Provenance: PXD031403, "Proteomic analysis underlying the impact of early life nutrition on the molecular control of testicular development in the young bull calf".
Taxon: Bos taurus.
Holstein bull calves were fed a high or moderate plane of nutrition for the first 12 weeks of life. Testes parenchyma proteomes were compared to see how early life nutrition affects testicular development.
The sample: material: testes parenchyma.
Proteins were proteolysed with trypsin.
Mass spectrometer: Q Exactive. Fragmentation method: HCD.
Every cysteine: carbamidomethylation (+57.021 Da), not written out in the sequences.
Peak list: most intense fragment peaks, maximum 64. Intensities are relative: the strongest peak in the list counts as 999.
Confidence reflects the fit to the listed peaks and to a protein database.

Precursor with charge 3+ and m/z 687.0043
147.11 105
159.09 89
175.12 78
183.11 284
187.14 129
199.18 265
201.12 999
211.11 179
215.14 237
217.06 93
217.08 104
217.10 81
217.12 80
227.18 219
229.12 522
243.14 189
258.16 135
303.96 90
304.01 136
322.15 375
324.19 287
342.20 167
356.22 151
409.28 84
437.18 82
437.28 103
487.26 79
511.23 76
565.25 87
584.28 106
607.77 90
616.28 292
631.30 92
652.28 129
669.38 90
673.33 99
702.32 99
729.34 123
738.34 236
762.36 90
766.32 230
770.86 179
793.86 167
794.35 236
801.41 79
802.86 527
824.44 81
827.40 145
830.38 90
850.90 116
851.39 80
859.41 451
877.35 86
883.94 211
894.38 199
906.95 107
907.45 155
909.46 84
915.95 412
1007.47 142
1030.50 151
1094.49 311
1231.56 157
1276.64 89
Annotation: {"201.12": "a2", "802.86": "y13^2+", "229.12": "b2", "859.41": "y14^2+", "915.95": "y15^2+", "322.15": "y2", "1094.49": "y9", "616.28": "y10^2+", "324.19": "b3-H2O", "199.18": "internal LL-CO", "215.14": "internal LE-CO", "738.34": "y12^2+", "794.35": "y13-NH3^2+", "766.32": "y6", "227.18": "internal LL", "894.38": "y7", "243.14": "internal LE", "770.86": "y13-CH4SO^2+", "211.11": "b2-H2O", "342.20": "b3", "793.86": "y13-H2O^2+", "1231.56": "y10", "907.45": "y15-NH3^2+", "356.22": "internal LLE", "1030.50": "y9-CH4SO", "827.40": "y14-CH4SO^2+", "1007.47": "y8", "258.16": "y2-CH4SO", "652.28": "y5", "729.34": "y12-H2O^2+", "850.90": "y14-NH3^2+", "906.95": "y15-H2O^2+", "584.28": "y10-CH4SO^2+", "437.28": "b4-H2O", "702.32": "y6-CH4SO", "830.38": "y7-CH4SO", "607.77": "y10-NH3^2+", "565.25": "y4", "877.35": "y7-NH3", "437.18": "y3", "175.12": "y1"}
Peptide: EVLLEMIHSIQNSQDM[Oxidation]R (prob. 99%)
PTMs: oxidation on M16
Calculated monoisotopic mass: 2057.9874 Da
Error: +1.8 ppm
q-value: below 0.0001
From protein: BAG family molecular chaperone regulator 2 (BAG2, Q3ZBG5)
Protein positions: 54-70
Species: Bos taurus
Precursor neutral mass: 2057.991 Da
Stretches of unproven order: E1-V2, M6-I7